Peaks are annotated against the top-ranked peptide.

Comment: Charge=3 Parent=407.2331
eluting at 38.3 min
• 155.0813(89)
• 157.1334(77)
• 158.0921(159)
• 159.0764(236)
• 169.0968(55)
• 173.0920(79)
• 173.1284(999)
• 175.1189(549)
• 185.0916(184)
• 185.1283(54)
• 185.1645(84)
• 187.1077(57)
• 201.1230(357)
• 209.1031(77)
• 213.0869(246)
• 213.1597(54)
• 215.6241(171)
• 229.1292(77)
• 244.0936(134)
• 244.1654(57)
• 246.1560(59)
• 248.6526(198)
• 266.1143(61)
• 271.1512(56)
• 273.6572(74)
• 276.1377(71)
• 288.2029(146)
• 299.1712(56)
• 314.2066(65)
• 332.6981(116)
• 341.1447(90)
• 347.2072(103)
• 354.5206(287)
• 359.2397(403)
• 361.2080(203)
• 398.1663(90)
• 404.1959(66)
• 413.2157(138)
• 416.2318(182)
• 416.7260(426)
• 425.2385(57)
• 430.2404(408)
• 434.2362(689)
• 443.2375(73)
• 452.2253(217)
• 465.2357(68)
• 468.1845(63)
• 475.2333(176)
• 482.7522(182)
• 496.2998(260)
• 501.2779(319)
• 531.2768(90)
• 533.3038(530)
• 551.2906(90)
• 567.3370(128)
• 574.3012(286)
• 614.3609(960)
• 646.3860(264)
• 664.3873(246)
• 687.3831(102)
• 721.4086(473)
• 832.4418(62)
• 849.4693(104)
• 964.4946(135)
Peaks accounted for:
y_1 175.12
y_2 246.16
y_3 347.21
y_4 434.24
y_5 533.30
y_6 646.39
b_2 276.14
b_3 404.20
b_4 475.23
b_5 574.30
b_6 687.38
y_1-NH3 158.09
y_2-NH3 229.13
internal-QAV 299.17
Leading candidate: M[Oxidation]KQAVIVSTAR
Reliability: 0.99
Modifications: oxidation on M1 | Molecular formula: C51H94N16O16S | Mass error: +1.7 ppm | Cleavages seen: 9 of 10 | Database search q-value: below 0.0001 | From protein: acetyl-CoA C-acyltransferase (SPO0773, Q5LVC9) | Position in protein: 1-11 | Organism: Ruegeria pomeroyi | Observed mass: 1218.677 Da | Order not shown by the fragments: M1-K2
Probable co-eluting peptide: GTPDQGPAHALR (3+, m/z 407.21): b_2 159.08, y_2 288.20, y_3 359.24, y_4 496.30, y_5 567.34, y_6 664.39, y_7 721.41, y_8 849.47, y_9 964.49

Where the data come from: The study's record names Alteromonas macleodii and Ruegeria pomeroyi DSS-3. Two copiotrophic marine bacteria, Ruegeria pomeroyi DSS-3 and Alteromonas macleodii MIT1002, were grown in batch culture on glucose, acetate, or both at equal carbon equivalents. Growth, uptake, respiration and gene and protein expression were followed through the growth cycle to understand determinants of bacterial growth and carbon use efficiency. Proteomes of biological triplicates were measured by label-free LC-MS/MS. Experimental condition: strain: DSS-3; material: cells; medium: acetate. Digestion protease: trypsin. Instrument = Orbitrap Fusion.